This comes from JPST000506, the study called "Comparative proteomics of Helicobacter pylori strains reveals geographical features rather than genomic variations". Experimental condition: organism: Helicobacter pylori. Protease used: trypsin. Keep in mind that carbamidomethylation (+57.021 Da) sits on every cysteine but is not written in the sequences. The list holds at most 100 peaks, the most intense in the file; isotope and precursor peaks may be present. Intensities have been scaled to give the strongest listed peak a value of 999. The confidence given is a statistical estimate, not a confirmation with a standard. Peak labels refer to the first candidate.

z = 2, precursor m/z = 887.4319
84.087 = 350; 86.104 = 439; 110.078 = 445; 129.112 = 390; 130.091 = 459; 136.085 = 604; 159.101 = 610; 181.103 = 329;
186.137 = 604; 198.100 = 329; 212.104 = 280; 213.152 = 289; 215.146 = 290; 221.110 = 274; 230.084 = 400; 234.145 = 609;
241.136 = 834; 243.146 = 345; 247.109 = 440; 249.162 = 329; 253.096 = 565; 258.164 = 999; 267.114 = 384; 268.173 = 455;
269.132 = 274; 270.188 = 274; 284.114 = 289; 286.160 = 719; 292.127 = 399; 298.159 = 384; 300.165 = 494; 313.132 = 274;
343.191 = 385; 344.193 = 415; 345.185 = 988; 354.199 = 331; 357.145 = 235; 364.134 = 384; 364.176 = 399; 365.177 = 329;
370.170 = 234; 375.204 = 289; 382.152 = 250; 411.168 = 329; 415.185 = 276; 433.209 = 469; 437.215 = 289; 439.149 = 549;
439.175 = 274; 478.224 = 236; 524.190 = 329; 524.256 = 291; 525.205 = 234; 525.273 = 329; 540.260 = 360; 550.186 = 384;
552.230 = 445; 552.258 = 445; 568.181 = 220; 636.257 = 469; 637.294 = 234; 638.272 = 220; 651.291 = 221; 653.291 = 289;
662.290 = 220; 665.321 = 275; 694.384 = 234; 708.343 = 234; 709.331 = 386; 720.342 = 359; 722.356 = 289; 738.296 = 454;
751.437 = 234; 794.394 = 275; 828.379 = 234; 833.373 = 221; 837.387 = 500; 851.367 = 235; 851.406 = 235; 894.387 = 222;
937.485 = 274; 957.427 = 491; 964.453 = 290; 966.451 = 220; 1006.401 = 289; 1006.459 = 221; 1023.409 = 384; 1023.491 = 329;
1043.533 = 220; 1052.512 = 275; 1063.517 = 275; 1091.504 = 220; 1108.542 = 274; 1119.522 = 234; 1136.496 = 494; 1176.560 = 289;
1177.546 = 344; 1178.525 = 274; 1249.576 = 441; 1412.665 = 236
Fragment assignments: 234.145 y2 +SK, 525.273 y4 +YQ, 751.437 y6 +IL, 937.485 y8 +GE, 1052.512 y9 +D, 794.394 y14++, 286.160 b2 +WV, 722.356 b6, 837.387 b7 +D, 894.387 b8 +G, 1023.491 b9 +E, 1136.496 b10 +I, 1249.576 b11 +L, 1412.665 b12 +Y, 130.091 y1-NH3, 344.193 y3-H2O, 345.185 y3-NH3, 651.291 y11-NH3++, 258.164 a2, 1108.542 a10, 415.185 internal DGEI, 437.215 internal GLEH, 439.149 internal EHDG
Sequences that fit:
#1 WVGLEHDGEILYQSK (99%)
Mods: none | Molecular formula: C81H120N20O25 | Calculated mass: 1772.8733 Da | Precursor mass error: -13.6 ppm | Bond coverage: 10 of 14 | Protein's organism: Helicobacter pylori | Measured neutral mass: 1772.849 Da | Order not shown by the fragments: G3-H6, S14-K15